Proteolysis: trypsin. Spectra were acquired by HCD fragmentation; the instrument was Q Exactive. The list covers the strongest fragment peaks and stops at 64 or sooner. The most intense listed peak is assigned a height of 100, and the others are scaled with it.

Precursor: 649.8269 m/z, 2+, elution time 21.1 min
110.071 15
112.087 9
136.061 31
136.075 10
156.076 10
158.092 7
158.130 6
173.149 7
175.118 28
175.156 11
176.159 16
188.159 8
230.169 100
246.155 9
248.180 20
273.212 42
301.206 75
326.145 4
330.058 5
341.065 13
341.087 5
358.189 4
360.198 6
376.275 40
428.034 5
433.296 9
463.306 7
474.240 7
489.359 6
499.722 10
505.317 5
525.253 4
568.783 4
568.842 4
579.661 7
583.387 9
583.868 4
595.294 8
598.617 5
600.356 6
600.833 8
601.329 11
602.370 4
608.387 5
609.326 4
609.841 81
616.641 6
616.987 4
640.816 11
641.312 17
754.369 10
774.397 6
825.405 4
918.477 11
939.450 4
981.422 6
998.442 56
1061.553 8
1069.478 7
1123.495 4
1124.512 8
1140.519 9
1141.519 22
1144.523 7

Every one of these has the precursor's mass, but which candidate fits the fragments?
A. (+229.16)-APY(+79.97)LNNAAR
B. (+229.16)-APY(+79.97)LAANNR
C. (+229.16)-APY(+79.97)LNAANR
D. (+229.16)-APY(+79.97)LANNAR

Answer: D ((+229.16)-APY(+79.97)LANNAR). b and y ions matched: 7 for A, 8 for B, 8 for C and 10 for D.

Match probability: 99%
What each peak is:
112.09 Imm-R-17
136.08 Imm-Y
158.09 y1-17
175.12 y1
230.17 tag ion
246.16 y2
273.21 a1
301.21 b1
360.20 y3
474.24 y4
499.72 y8^2+
600.83 precursor-98^2+
640.82 precursor-18^2+
641.31 precursor-17^2+
754.37 b4
825.41 b5
939.45 b6
981.42 y8-17
998.44 y8